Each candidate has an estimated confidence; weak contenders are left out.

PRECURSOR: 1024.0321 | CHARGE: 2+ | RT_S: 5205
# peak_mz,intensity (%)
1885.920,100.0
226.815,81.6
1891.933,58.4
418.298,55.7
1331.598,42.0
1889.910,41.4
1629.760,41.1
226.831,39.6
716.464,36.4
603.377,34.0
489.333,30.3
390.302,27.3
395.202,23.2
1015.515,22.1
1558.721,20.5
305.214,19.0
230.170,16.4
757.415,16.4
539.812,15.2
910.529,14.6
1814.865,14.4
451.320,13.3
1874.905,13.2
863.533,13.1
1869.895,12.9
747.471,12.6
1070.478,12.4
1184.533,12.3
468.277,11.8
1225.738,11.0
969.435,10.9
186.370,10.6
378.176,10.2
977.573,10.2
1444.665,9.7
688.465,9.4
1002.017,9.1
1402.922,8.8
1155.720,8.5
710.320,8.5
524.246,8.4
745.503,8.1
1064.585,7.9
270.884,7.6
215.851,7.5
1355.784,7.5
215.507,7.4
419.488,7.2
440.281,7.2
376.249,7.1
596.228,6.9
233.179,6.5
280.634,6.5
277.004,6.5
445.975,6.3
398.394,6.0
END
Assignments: 395.202 y3, 524.246 y4, 710.320 y5, 969.435 y8, 1070.478 y9, 1184.533 y10, 1331.598 y11, 1444.665 y12, 1558.721 y13, 1629.760 y14, 418.298 b1, 489.333 b2, 603.377 b3, 716.464 b4, 863.533 b5, 977.573 b6, 378.176 y3-17, 390.302 a1, 688.465 a4, 1015.515 prec-17^2, 305.214 tag ion
Sequence: [TMTpro]-LANIFNTTSAWEYGR
Certainty: very high
Alternative assignments: nothing close
Formula: C87[13C]7H140N22[15N]2O27; Error: +0.1 ppm; Matched intensity: 43%; Backbone bonds with an ion: 10 of 14; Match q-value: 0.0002; Measured neutral mass: 2046.050 Da

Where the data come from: Peptides were produced with trypsin as the protease. MS/MS acquired on Orbitrap Fusion Lumos.